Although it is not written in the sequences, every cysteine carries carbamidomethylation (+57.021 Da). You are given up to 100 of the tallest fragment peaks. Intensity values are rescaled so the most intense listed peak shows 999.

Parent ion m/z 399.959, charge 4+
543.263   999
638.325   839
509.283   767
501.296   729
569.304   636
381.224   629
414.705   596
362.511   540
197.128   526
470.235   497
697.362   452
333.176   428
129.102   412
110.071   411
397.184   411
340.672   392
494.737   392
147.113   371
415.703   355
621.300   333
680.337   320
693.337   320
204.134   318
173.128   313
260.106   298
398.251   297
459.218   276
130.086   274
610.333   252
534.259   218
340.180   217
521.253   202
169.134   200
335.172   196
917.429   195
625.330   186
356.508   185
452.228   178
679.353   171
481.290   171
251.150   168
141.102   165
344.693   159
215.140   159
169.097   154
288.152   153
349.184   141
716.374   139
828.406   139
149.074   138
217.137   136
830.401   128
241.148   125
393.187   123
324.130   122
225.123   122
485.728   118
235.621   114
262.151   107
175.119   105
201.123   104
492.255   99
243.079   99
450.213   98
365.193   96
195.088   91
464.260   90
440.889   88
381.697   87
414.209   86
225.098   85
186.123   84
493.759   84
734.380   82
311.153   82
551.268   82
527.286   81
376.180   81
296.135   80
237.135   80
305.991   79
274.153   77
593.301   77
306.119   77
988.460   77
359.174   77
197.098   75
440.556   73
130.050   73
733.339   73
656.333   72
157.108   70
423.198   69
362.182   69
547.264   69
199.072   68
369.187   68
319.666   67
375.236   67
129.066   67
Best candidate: ELRQELMQVHGEK 99%
PTMs: none
Molecular formula: C67H113N21O22S
Calculated mass: 1595.8090 Da
Share of listed intensity explained: 44%
Bonds covered: 10 of 12
Protein match: Golgin subfamily A member 3 (GOLGA3, Q08378)
Neutral mass: 1595.807 Da
Order taken from the database: R3-Q4, G11-E12
Fragment ions: {"Imm-H": 110.071, "y1-H2O": 129.102, "y1-NH3": 130.086, "y1": 147.113, "a2": 215.140, "b2-H2O": 225.123, "y4^2": 235.621, "int HGE-H2O": 306.119, "b5-H2O^2": 319.666, "int HGE": 324.130, "y3": 333.176, "y6-H2O^2": 340.180, "y6-NH3^2": 340.672, "y6^2": 349.184, "int MQV": 359.174, "int QVH": 365.193, "b3-H2O": 381.224, "int LRQ": 398.251, "int RQE": 414.209, "y7^2": 414.705, "int VHGE": 423.198, "y11^3": 452.228, "y4": 470.235, "b4-H2O": 509.283, "b4": 527.286, "y5": 569.304, "b5-H2O": 638.325, "b5": 656.333, "y6-H2O": 679.353, "y6-NH3": 680.337, "y6": 697.362, "y12^2": 734.380, "y7": 828.406}

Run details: Material from Homo sapiens was analysed. Digestion was done with trypsin. Fragmentation mode: HCD.